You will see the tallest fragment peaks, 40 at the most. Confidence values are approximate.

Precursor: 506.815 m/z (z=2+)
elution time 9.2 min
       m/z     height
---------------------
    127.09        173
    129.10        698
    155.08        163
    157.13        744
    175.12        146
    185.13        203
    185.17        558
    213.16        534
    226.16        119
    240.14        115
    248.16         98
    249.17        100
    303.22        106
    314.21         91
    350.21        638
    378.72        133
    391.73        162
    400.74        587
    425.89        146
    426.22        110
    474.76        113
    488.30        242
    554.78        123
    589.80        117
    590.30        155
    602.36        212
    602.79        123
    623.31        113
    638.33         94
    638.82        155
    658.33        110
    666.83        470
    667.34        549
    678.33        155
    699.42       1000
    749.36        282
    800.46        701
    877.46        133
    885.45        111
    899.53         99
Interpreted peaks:
int(PG-CO): 127.09
int(PG): 155.08
y1+: 175.12
a2+: 185.17
b2+: 213.16
b3+: 314.21
y6++: 350.21
y7-H2O++: 391.73
y7++: 400.74
y5+: 602.36
y6+: 699.42
y7+: 800.46
y8+: 899.53
First choice: LVTPGEKIR [99%]
PTMs: none
Explained intensity: 47%
Cleavages seen: 5 of 8
Organism: Acididesulfobacillus acetoxydans
Observed mass: 1011.615 Da
Residues the ladder does not order: G5-I8

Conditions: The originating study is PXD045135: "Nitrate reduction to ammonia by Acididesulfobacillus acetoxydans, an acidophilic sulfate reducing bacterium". Taxonomy: Acididesulfobacillus acetoxydans. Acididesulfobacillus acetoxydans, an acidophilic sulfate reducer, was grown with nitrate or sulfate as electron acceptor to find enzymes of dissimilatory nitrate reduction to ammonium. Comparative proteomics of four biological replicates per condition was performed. Conditions of this sample: strain: DSM 29876; material: cells; medium: anoxic basal medium with glycerol and yeast extract; time: mid-exponential phase; treatment: sulfate as electron acceptor (20 mM sulfate). Enzyme used for proteolysis: trypsin. Fragmentation: HCD; instrument: Orbitrap Exploris 480.